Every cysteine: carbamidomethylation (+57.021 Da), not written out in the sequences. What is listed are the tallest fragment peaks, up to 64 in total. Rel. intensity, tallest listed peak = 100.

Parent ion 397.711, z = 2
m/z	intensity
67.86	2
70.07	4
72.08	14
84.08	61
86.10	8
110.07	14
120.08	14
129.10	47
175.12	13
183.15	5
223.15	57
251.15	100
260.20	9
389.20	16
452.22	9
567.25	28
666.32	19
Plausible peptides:
#1 KVDGGYR [confident]
Molecular formula: C34H55N11O11; Monoisotopic mass: 793.4083 Da; Bonds covered: 4 of 6; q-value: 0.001; Source protein: glutaryl-CoA dehydrogenase (ETF) (gcdH, Q88RH2); Protein positions: 157-163; Neutral mass: 793.407 Da; Residues whose order the peaks leave open: G4-Y6
Identified fragments: V immonium = 72.08; K-NH3 immonium = 84.08; y1 = 175.12; prec-NH3²⁺ = 389.20; y4 = 452.22; y5 = 567.25; y6 = 666.32

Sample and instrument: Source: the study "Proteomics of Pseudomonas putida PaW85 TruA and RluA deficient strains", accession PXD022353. The sample was taken from Pseudomonas putida KT2440. Conditions of this sample: strain: PaW85 (KT2440 isogenic); material: whole cells; genotype: truA deletion; medium: M9 glucose + casamino acids; time: mid-log phase. The enzyme used for digestion was trypsin. The peptides were measured on LTQ Orbitrap XL.